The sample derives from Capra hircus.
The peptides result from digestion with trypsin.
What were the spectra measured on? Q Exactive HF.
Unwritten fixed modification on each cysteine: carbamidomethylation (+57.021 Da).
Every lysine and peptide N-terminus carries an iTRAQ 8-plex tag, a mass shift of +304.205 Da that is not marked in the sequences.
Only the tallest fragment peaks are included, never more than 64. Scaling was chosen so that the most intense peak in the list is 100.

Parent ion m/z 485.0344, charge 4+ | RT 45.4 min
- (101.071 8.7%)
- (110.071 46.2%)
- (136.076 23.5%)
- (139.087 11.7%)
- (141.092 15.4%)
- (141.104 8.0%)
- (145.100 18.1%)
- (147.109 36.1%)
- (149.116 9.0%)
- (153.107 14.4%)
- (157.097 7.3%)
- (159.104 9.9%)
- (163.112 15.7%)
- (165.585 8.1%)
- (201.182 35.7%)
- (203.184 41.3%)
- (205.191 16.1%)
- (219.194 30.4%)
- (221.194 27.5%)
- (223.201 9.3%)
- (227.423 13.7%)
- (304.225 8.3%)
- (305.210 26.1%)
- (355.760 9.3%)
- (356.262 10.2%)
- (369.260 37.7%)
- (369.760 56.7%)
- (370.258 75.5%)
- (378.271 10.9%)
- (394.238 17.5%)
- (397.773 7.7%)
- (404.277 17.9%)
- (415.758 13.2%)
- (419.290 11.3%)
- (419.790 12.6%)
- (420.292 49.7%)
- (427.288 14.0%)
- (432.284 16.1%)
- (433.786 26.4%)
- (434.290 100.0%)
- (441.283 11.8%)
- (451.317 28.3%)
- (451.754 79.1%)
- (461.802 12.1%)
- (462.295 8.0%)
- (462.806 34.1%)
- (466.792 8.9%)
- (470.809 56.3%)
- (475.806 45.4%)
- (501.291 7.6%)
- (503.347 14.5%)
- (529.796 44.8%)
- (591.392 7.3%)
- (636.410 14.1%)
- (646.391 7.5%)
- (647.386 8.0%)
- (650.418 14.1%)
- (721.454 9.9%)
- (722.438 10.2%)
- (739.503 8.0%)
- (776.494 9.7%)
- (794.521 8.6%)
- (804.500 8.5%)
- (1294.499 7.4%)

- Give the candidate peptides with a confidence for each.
  * VVFHDVGVLTDK [99%]

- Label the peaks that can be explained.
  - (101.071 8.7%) unassigned
- (110.071 46.2%) imm(H)
- (136.076 23.5%) unassigned
- (139.087 11.7%) unassigned
- (141.092 15.4%) unassigned
- (141.104 8.0%) unassigned
- (145.100 18.1%) unassigned
- (147.109 36.1%) unassigned
- (149.116 9.0%) unassigned
- (153.107 14.4%) unassigned
- (157.097 7.3%) unassigned
- (159.104 9.9%) unassigned
- (163.112 15.7%) unassigned
- (165.585 8.1%) unassigned
- (201.182 35.7%) unassigned
- (203.184 41.3%) unassigned
- (205.191 16.1%) unassigned
- (219.194 30.4%) unassigned
- (221.194 27.5%) unassigned
- (223.201 9.3%) unassigned
- (227.423 13.7%) unassigned
- (304.225 8.3%) unassigned
- (305.210 26.1%) cleaved tag
- (355.760 9.3%) unassigned
- (356.262 10.2%) unassigned
- (369.260 37.7%) unassigned
- (369.760 56.7%) unassigned
- (370.258 75.5%) unassigned
- (378.271 10.9%) unassigned
- (394.238 17.5%) b4++
- (397.773 7.7%) unassigned
- (404.277 17.9%) b1
- (415.758 13.2%) unassigned
- (419.290 11.3%) unassigned
- (419.790 12.6%) unassigned
- (420.292 49.7%) unassigned
- (427.288 14.0%) unassigned
- (432.284 16.1%) unassigned
- (433.786 26.4%) unassigned
- (434.290 100.0%) y1-NH3
- (441.283 11.8%) unassigned
- (451.317 28.3%) y1
- (451.754 79.1%) b5++
- (461.802 12.1%) unassigned
- (462.295 8.0%) unassigned
- (462.806 34.1%) unassigned
- (466.792 8.9%) unassigned
- (470.809 56.3%) unassigned
- (475.806 45.4%) unassigned
- (501.291 7.6%) b6++
- (503.347 14.5%) b2
- (529.796 44.8%) b7++
- (591.392 7.3%) unassigned
- (636.410 14.1%) unassigned
- (646.391 7.5%) unassigned
- (647.386 8.0%) unassigned
- (650.418 14.1%) b3
- (721.454 9.9%) unassigned
- (722.438 10.2%) unassigned
- (739.503 8.0%) unassigned
- (776.494 9.7%) unassigned
- (794.521 8.6%) unassigned
- (804.500 8.5%) unassigned
- (1294.499 7.4%) unassigned

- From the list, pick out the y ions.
  y1.